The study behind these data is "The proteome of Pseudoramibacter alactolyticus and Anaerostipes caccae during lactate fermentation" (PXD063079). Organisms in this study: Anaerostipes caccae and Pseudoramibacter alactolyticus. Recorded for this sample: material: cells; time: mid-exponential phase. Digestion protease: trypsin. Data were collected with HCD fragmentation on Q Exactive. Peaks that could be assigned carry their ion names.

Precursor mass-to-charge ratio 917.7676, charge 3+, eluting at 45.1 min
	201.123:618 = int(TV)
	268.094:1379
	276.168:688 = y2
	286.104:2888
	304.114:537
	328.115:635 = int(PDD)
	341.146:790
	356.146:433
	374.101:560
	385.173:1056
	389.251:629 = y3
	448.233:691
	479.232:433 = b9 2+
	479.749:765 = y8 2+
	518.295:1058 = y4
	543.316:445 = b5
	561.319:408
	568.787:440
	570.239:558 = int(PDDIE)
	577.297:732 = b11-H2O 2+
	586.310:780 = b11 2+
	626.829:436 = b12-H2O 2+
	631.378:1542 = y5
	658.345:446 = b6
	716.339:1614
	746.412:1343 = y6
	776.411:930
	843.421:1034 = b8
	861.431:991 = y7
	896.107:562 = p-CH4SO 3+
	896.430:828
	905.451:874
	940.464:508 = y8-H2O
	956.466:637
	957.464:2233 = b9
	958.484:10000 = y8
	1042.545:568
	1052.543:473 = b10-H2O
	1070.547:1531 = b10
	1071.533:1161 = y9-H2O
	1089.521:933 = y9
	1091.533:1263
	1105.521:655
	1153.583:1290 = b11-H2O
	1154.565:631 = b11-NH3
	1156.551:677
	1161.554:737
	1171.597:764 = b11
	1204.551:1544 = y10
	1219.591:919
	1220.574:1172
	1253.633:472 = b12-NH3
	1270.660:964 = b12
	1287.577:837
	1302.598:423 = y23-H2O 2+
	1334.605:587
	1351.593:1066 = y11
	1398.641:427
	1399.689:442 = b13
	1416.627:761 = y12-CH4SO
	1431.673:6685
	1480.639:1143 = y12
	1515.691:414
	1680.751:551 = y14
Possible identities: {"KITEADGQNITVEM(ox)DMPDDIEITR picked at isotope +1": "highly likely"}
Elemental formula: C113H188N30O45S2
Theoretical neutral mass: 2749.2786 Da
Explained intensity: 58%
Protein match: Electron transfer flavoprotein small subunit (ANACAC_01351, B0MCQ9)
Order not shown by the fragments: K1-A5, G7-Q8, T23-R24